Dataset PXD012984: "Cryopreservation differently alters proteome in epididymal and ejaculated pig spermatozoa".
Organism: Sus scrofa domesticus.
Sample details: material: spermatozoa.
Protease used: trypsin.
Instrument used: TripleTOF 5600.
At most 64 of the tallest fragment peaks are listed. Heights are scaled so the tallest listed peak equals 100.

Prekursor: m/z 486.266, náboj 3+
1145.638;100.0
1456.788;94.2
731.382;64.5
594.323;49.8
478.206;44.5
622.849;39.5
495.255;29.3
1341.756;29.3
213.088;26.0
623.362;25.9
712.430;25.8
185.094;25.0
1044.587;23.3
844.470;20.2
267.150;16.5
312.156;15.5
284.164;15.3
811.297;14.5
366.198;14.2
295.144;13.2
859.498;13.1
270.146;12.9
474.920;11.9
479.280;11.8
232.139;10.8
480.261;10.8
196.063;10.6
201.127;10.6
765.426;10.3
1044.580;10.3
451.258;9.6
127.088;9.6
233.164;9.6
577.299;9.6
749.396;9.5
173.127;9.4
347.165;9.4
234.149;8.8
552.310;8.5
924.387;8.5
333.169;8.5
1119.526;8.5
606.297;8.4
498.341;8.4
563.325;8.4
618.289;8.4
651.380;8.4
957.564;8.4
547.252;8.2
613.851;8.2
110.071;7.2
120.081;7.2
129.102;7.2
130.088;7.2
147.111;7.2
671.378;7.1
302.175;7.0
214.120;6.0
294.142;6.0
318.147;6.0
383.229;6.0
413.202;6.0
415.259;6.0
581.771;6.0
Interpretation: DPVTSLIHVNFSK, 0.99
Modifications: none
Chemical formula: C66H105N17O20
Share of listed intensity explained: 62%
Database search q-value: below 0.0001
Precursor neutral mass: 1455.776 Da
Residues the ladder does not order: N10-F11
Peak annotations:
| m/z | ion |
|---|---|
| 110.071 | imm H |
| 120.081 | imm F |
| 129.102 | y1-H2O |
| 130.088 | y1-NH3 |
| 147.111 | y1 |
| 185.094 | a2 |
| 213.088 | b2 |
| 214.120 | int VN |
| 234.149 | y2 |
| 284.164 | a3 |
| 294.142 | b3-H2O |
| 312.156 | b3 |
| 366.198 | y6++ |
| 413.202 | b4 |
| 479.280 | y8++ |
| 480.261 | precursor-H2O+++ |
| 495.255 | y4 |
| 577.299 | y5-NH3 |
| 594.323 | y5 |
| 613.851 | y11-H2O++ |
| 622.849 | y11++ |
| 671.378 | y12++ |
| 731.382 | y6 |
| 844.470 | y7 |
| 957.564 | y8 |
| 1044.587 | y9 |
| 1145.638 | y10 |
| 1341.756 | y12 |
| 1456.788 | precursor |